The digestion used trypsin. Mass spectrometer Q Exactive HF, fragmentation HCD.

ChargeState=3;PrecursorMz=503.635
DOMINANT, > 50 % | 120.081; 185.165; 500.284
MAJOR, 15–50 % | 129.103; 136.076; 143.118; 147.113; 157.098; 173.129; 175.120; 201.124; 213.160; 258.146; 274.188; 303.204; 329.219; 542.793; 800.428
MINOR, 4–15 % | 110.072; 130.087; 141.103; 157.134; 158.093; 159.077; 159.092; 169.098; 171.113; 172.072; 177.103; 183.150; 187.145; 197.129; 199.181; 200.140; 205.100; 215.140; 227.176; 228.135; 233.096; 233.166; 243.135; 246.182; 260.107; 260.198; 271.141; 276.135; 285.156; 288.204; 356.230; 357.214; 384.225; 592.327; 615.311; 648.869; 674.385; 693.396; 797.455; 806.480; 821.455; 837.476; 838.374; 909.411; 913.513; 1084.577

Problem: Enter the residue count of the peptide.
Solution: 14 residues.

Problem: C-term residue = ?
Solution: Arginine, symbol R.

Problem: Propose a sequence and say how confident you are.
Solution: VILVGNLGKDPEVR, secure, 99%

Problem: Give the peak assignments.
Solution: a2 185.165; y4 500.284; b2 213.160; y1 175.120; y2 274.188; y7 800.428; y10^2 542.793; y12^2 648.869; y11^2 592.327; y10 1084.577; y5 615.311; y1-NH3 158.093; int. VGN 271.141; int. LVGN 384.225; y8 913.513; int. GNL 285.156

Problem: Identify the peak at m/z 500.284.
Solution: The identity of the m/z 500.284 peak is y4: the last 4 residues (PEVR), charge 1+.

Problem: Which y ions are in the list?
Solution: y1, y2, y4, y5, y7, y8, y10, y11 and y12.

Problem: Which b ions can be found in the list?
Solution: b2.